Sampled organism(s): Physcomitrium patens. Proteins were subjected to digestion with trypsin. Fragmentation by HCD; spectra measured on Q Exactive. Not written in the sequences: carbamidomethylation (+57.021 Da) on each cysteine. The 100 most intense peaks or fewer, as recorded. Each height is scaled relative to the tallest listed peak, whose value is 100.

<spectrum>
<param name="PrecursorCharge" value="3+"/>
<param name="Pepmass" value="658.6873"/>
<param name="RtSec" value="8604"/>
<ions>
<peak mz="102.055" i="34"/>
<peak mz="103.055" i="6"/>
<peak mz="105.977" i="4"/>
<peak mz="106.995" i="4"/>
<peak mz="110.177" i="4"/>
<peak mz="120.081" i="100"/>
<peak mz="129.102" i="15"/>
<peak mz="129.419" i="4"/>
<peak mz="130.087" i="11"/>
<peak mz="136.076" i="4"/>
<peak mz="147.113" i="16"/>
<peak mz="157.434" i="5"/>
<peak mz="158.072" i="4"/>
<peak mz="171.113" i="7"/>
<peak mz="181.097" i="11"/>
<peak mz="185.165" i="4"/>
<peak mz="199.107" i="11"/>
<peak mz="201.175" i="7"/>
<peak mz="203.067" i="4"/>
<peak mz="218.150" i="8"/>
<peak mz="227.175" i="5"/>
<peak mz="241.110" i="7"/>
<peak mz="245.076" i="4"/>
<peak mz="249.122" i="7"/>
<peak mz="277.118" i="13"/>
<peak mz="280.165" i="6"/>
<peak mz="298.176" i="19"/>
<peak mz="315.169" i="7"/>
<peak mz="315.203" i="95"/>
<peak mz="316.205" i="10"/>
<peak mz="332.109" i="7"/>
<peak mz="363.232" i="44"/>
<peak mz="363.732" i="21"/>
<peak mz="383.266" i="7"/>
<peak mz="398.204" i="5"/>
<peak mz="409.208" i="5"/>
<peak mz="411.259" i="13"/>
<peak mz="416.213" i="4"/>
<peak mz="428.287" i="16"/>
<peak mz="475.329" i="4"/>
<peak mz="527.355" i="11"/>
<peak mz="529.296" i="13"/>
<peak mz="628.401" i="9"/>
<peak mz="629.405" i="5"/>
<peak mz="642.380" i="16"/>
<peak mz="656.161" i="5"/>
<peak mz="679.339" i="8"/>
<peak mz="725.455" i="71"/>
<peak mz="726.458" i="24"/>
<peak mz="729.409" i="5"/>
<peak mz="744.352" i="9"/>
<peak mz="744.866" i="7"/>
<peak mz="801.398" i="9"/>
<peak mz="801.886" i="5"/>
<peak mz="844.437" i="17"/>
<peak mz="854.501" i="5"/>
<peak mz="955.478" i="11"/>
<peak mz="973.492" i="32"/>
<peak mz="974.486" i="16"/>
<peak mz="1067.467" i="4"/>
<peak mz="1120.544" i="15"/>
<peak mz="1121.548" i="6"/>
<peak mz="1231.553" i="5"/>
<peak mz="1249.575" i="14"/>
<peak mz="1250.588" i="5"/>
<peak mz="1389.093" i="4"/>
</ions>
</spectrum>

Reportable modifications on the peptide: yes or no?
None.

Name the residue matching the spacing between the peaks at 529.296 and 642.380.
The gap comes to 113.084. The residue that fits is leucine or isoleucine (L/I), residue mass 113.084.

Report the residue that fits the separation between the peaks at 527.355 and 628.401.
gap=101.046; residue=threonine (T); residue mass=101.048

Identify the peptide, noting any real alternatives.
KTADLLSDEFEPTVIPAK
Certainty: 99%
Other contenders: nothing close

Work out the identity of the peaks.
102.055 immonium E; 120.081 immonium F; 129.102 y1-18; 130.087 y1-17; 147.113 y1; 171.113 int. PT-28; 181.097 int. PT-18; 199.107 int. PT; 203.067 int. SD; 218.150 y2; 227.175 int. LL; 245.076 int. DE; 249.122 int. EF-28; 277.118 int. EF; 298.176 y3-17; 315.203 y3; 316.205 y3 13C; 332.109 int. SDE; 363.232 y7^2; 363.732 y7^2 13C; 398.204 b4-18; 411.259 y4-17; 416.213 b4; 428.287 y4; 527.355 y5; 529.296 b5; 628.401 y6; 629.405 y6 13C; 642.380 b6; 725.455 y7; 726.458 y7 13C; 729.409 b7; 844.437 b8; 854.501 y8; 955.478 b9-18; 973.492 b9; 1120.544 b10; 1121.548 b10 13C; 1249.575 b11; 1250.588 b11 13C

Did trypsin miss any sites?
missed=1; after K1.